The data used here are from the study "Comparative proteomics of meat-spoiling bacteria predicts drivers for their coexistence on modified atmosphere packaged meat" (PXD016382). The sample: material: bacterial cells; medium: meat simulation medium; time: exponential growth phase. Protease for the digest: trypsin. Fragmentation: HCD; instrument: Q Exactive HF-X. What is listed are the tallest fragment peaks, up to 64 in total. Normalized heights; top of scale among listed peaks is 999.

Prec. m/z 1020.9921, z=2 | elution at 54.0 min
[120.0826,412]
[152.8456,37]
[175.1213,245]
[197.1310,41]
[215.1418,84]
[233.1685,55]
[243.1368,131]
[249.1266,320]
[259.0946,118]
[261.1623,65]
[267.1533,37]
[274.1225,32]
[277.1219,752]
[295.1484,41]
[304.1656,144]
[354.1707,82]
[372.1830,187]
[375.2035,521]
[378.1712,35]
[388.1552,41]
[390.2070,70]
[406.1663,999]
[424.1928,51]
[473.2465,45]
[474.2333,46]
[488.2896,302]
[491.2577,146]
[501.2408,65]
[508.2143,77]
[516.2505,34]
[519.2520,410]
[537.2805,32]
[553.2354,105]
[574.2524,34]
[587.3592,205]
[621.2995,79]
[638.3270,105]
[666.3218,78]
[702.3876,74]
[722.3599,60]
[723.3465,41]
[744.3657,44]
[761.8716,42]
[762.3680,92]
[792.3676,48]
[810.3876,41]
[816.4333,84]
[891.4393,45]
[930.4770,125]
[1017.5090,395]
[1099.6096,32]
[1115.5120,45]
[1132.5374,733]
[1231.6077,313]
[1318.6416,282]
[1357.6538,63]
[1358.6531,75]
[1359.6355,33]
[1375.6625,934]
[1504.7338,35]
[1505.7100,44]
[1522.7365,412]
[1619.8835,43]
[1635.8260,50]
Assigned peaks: imm(F) (120.0826) | y1 (175.1213) | internal-EL-28 (215.1418) | internal-LF-28 (233.1685) | internal-EL (243.1368) | a2 (249.1266) | internal-EE (259.0946) | internal-LF (261.1623) | b2 (277.1219) | y2 (304.1656) | internal-EEL-18 (354.1707) | internal-EEL (372.1830) | y3 (375.2035) | a3 (378.1712) | b3-18 (388.1552) | internal-ELF (390.2070) | b3 (406.1663) | y4 (488.2896) | a4 (491.2577) | b4-18 (501.2408) | b4 (519.2520) | y5 (587.3592) | a5 (638.3270) | b5 (666.3218) | y6 (702.3876) | b6 (723.3465) | y14^2 (761.8716) | b7-18 (792.3676) | y7 (816.4333) | b8-18 (891.4393) | y8 (930.4770) | y9 (1017.5090) | y10-17 (1115.5120) | y10 (1132.5374) | y11 (1231.6077) | y12 (1318.6416) | y13-18 (1357.6538) | y13-18 isotope (1358.6531) | y13 (1375.6625) | y14-18 (1504.7338) | y14-17 (1505.7100) | y14 (1522.7365) | y15 (1635.8260)
Likeliest peptide: FEELFGSVDSNNDVIAER
Confidence: 0.99
Modified residues: none; Molecular formula: C88H133N23O33; Protein match: Dps family protein (RAK27_03000, A0AAW9K5L5); Protein positions: 45-62; Stretches of unproven order: F1-E2